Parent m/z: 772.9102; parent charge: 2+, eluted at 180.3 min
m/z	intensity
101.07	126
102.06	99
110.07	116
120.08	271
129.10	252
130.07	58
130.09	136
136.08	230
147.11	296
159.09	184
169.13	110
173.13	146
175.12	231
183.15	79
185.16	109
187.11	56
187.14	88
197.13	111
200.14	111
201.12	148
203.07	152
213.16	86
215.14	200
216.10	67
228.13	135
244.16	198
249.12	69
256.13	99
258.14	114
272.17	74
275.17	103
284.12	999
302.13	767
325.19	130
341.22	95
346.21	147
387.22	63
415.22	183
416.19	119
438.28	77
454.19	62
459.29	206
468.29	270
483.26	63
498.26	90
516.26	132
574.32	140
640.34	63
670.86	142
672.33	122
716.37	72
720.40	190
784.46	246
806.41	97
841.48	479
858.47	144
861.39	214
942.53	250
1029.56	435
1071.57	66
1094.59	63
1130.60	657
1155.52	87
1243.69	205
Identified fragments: 147.11 y1 +K; 275.17 y2 +Q; 346.21 y3 +A; 459.29 y4 +L; 574.32 y5 +D; 784.46 y7 +PI; 841.48 y8 +G; 942.53 y9 +T; 1029.56 y10 +S; 1130.60 y11 +T; 1243.69 y12 +I; 203.07 b2 +DS; 302.13 b3 +V; 415.22 b4 +I; 516.26 b5 +T; 129.10 y1-H2O; 130.09 y1-NH3; 258.14 y2-NH3; 284.12 b3-H2O; 498.26 b5-H2O; 185.16 VI-CO internal; 187.11 SV internal; 187.14 IT-CO internal; 197.13 IT-H2O internal; 213.16 VI internal; 215.14 IT internal; 256.13 TGP internal; 101.07 Imm-Q
Candidate: DSVITSTGPIDLAQK (prob. 0.99)
PTMs: none | Monoisotopic mass: 1543.8094 Da | Mass error: -2.3 ppm | Matched intensity: 61% | Protein match: Thrombospondin type-1 domain-containing protein 1 (THSD1, Q9NS62) | Position in protein: 225-239 | Protein's organism: Homo sapiens | Measured neutral mass: 1543.806 Da | Order not fixed by the main ion series: D1-S2, P9-I10

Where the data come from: The biological source of the sample is Homo sapiens. The sample: material: cell line; strain: TYKNUCP. The digestion used trypsin. The spectra were recorded with HCD fragmentation.